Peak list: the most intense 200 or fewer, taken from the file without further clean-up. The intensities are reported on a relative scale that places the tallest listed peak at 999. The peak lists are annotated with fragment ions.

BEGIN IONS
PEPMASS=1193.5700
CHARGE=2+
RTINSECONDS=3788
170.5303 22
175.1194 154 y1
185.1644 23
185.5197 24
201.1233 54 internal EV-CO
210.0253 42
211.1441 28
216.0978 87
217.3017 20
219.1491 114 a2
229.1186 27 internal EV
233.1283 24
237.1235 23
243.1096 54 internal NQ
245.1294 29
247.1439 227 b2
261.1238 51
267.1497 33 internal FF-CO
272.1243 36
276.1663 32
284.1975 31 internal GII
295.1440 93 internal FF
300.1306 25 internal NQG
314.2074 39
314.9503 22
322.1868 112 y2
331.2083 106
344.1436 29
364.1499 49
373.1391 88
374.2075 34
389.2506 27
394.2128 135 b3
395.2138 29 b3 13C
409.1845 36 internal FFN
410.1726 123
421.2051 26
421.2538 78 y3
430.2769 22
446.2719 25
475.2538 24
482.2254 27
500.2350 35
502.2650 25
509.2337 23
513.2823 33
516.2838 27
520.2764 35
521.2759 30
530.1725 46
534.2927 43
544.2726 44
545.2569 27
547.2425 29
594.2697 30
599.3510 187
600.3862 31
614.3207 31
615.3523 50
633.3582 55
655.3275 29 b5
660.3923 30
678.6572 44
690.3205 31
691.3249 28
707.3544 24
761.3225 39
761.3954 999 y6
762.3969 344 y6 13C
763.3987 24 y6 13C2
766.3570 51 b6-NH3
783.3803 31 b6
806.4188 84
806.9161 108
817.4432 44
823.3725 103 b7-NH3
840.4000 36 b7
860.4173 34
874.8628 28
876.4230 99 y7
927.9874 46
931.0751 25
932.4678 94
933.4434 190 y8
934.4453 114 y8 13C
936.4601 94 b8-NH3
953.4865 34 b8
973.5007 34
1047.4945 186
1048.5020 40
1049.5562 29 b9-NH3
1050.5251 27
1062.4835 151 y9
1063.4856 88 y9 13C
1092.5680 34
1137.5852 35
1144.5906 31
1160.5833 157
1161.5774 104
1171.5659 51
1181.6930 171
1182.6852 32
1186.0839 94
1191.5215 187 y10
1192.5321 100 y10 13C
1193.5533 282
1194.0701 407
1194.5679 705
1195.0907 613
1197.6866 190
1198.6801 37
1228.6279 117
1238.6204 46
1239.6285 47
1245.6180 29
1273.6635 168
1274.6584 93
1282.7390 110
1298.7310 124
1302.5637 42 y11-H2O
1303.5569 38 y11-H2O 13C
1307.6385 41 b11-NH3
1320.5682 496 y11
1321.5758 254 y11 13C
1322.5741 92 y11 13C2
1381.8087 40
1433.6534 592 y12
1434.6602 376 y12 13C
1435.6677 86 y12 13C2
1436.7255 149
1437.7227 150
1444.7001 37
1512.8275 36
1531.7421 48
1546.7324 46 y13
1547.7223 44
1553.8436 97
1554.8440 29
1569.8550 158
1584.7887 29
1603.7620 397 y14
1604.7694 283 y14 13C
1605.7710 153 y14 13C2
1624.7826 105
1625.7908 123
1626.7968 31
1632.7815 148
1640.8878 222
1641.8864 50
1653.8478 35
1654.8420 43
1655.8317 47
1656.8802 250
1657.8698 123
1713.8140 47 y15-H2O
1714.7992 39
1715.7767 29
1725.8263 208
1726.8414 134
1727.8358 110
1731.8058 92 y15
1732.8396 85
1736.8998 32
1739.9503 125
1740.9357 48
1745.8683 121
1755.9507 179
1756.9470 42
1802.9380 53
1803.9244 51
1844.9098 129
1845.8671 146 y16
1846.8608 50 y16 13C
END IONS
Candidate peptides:
#1 VFFFNQGIIEEEGDPNEVFR: 0.99
PTMs: none
Molecular formula: C110H156N26O34
Calculated mass: 2385.1277 Da
Error: -1.0 ppm
Bonds covered: 16 of 19
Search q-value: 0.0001
Species: Synechocystis sp.
Residues the ladder does not order: V1-F2, P15-E17

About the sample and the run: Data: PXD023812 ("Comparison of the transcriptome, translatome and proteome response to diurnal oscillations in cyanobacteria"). The sample comes from Synechocystis sp. PCC 6803 substr. GT-I. Recorded for this sample: strain: PCC 6803 substrain GT-I; material: cells; medium: BG-11; setting: turbidostat photobioreactor, artificial day-night light regime, 7% CO2. Enzymatic digestion was performed using trypsin. Run on Q Exactive HF, fragmented with HCD.